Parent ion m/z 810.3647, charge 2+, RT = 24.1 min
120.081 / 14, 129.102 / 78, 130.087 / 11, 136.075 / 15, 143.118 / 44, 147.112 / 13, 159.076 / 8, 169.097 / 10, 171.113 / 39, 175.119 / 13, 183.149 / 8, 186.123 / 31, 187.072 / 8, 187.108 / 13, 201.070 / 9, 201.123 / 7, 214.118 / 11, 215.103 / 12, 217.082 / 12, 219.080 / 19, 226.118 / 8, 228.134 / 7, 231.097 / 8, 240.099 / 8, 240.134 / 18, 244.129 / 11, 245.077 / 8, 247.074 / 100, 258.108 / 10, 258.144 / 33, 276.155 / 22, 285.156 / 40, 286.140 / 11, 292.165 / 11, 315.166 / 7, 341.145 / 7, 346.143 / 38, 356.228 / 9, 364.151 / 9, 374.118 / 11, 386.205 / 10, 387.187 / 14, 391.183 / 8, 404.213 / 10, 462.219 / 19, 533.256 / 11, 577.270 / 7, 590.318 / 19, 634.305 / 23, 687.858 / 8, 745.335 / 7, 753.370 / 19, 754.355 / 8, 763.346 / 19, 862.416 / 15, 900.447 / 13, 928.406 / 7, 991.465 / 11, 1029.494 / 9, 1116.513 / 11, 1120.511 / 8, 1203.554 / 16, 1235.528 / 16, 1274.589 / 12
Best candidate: MDVASSEFYKADEK
ID confidence: 99%
Other contenders: nothing close
Elemental formula: C70H106N16O26S
Precursor mass error: -2.2 ppm
Measured neutral mass: 1618.715 Da
Peptide ends: one end was not made by the enzyme
Ion assignments: [(120.081, "immonium F"), (129.102, "y1-H2O"), (130.087, "y1-NH3"), (136.075, "immonium Y"), (147.112, "y1"), (219.080, "a2"), (247.074, "b2"), (258.144, "y2-H2O"), (276.155, "y2"), (286.140, "int DVA"), (315.166, "int KAD"), (346.143, "b3"), (364.151, "int SEF"), (391.183, "y3"), (462.219, "y4"), (590.318, "y5"), (753.370, "y6"), (900.447, "y7"), (1029.494, "y8"), (1116.513, "y9"), (1203.554, "y10"), (1274.589, "y11")]

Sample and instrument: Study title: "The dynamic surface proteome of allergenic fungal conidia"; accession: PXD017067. Sample conditions: organism: Alternaria alternata; material: resting conidia. The protease here was trypsin. Tandem mass spectra were obtained on Q Exactive.